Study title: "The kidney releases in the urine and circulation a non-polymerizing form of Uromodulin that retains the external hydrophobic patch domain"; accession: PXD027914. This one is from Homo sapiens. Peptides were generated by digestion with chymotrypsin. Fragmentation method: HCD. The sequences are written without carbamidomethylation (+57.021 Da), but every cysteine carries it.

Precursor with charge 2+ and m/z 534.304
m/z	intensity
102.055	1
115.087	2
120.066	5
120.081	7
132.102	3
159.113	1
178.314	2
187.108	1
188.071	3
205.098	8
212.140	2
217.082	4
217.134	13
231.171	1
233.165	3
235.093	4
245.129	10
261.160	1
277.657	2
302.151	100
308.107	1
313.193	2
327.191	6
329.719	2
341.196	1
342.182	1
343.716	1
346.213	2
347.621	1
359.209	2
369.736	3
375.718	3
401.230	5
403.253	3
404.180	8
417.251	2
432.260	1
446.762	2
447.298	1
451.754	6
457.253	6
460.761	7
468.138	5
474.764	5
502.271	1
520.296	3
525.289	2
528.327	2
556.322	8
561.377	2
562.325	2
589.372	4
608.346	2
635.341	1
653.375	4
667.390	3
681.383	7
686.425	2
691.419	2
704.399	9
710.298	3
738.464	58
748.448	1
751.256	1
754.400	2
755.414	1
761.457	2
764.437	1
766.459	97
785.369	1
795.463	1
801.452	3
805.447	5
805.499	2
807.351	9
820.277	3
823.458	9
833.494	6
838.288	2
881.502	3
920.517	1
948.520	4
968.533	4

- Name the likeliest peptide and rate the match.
  VSNRVPIPW - 99%

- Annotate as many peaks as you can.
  [(205.098, "y1 +W"), (302.151, "y2 +P"), (881.502, "y7"), (968.533, "y8 +S"), (187.108, "b2 +VS"), (457.253, "b4 +NR"), (556.322, "b5 +V"), (653.375, "b6 +P"), (327.191, "b6++"), (766.459, "b7 +I"), (432.260, "b8++ +P"), (375.718, "y6-NH3++"), (748.448, "b7-H2O"), (159.113, "a2"), (528.327, "a5"), (738.464, "a7")]